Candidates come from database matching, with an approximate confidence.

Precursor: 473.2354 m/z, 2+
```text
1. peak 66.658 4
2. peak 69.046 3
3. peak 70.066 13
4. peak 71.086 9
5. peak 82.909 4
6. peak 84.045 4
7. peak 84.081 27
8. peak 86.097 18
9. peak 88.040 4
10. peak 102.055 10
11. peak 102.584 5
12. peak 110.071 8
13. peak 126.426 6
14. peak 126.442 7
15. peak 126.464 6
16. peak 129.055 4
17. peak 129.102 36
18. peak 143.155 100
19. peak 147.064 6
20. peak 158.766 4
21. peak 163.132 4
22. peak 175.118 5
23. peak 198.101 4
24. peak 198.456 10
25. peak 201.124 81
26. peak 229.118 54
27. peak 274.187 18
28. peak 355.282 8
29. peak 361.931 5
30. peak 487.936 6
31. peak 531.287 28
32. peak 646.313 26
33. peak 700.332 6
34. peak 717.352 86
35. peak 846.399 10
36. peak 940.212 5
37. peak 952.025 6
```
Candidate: VEADQEVR 99%
Modified residues: none; Theoretical neutral mass: 944.4563 Da; Precursor mass error: -0.1 ppm; Share of listed intensity explained: 52%; Backbone bonds with an ion: 6 of 7; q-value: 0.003; Organism: Sordaria macrospora; Observed mass: 944.456 Da; Order taken from the database: Q5-E6
Ion assignments: 175.118 -> y1 | 274.187 -> y2 | 531.287 -> y4 | 646.313 -> y5 | 717.352 -> y6 | 846.399 -> y7 | 229.118 -> b2 | 700.332 -> y6-NH3 | 201.124 -> a2 | 84.045 -> immonium E-H2O | 88.040 -> immonium D | 102.055 -> immonium E

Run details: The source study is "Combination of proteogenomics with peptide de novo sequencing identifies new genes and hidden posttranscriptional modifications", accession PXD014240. Organism: Sordaria macrospora. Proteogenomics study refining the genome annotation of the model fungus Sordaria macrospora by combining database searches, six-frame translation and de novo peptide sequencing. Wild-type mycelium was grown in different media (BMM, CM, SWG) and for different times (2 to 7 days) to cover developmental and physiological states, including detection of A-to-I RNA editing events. Sample conditions: strain: R19027 (wild type); genotype: wild type; genome: PRJNA391581; material: mycelium; time: 7 days; medium: BMM liquid medium; method: trypsin digestion, pH 8. Cleaved with trypsin.